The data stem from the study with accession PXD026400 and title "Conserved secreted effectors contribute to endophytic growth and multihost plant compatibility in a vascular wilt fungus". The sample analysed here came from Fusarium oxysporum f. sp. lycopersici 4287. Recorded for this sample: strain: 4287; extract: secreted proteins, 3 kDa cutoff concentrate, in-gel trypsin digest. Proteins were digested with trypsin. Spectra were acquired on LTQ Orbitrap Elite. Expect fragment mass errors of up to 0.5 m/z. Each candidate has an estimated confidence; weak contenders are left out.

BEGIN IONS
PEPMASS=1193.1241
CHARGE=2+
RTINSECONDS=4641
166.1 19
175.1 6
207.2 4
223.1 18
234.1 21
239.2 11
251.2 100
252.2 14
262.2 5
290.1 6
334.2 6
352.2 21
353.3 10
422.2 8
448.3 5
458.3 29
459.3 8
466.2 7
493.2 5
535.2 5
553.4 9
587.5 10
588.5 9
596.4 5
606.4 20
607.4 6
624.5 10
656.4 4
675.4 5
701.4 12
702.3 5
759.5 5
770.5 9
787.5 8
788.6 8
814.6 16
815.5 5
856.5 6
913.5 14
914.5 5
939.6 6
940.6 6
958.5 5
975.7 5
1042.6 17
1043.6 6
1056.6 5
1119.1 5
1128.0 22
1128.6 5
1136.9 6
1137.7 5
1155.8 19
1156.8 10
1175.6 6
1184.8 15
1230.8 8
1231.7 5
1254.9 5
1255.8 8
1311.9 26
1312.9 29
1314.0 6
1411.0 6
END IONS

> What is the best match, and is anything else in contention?
IHTNSAYSTVGVIEVLNEPVSR, secure

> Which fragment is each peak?
y(1): 175.1
y(2): 262.2
y(4): 458.3
y(5): 587.5
y(6): 701.4
y(7): 814.6
y(8): 913.5
y(9): 1042.6
y(10): 1155.8
y(11): 1254.9
y(12): 1311.9
y(12)++: 656.4
y(13): 1411.0
y(21)++: 1136.9
b(2): 251.2
b(3): 352.2
b(4): 466.2
b(5): 553.4
b(6): 624.5
b(7): 787.5
b(12): 1230.8
b(3)-H2O: 334.2
b(4)-H2O: 448.3
b(5)-H2O: 535.2
b(6)-H2O: 606.4
b(7)-NH3: 770.5
b(8)-H2O: 856.5
b(9)-NH3: 958.5
b(10)-H2O: 1056.6
a(2): 223.1
a(6): 596.4
a(7): 759.5
y(4) M+1: 459.3
y(6) M+1: 702.3
y(7) M+1: 815.5
y(8) M+1: 914.5
y(9) M+1: 1043.6
y(10) M+1: 1156.8
b(12) M+1: 1231.7

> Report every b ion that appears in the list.
b2, b3, b4, b5, b6, b7 and b12.

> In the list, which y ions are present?
y1, y2, y4, y5, y6, y7, y8, y9, y10, y11, y12, y13 and y21.